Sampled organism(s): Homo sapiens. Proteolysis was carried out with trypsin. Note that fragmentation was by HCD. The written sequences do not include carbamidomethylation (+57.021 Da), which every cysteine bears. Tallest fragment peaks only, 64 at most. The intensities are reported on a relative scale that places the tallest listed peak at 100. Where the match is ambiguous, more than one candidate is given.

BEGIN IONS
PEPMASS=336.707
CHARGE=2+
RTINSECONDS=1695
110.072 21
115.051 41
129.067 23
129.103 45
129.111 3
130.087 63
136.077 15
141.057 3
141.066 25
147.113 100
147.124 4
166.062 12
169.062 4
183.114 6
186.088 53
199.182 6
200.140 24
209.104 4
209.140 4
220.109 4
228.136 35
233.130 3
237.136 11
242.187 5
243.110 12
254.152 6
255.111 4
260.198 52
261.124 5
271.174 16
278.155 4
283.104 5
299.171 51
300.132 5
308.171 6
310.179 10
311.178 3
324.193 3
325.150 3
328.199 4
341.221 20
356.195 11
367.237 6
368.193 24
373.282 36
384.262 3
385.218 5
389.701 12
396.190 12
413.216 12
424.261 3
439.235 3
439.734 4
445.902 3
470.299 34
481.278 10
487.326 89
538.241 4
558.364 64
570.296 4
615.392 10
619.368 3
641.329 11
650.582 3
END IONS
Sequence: GGANLIK (prob. 99%)
Modified residues: none | Elemental formula: C29H53N9O9 | Matched intensity: 75% | Measured neutral mass: 671.399 Da | Order taken from the database: none
Assigned peaks: 147.11 y1, 487.33 y4, 558.36 y5, 130.09 y1-NH3, 186.09 b3, 260.20 y2, 299.17 ANL internal, 129.10 y1-H2O, 115.05 b2, 373.28 y3, 228.14 NL internal, 470.30 y4-NH3, 200.14 NL-CO internal, 129.07 GA internal, 341.22 NLI internal, 271.17 y5-NH3^2, 243.11 GAN internal, 413.22 b5, 396.19 b5-NH3, 356.20 GANL internal, 242.19 y2-H2O, 385.22 a5, 283.10 b4-NH3, 300.13 b4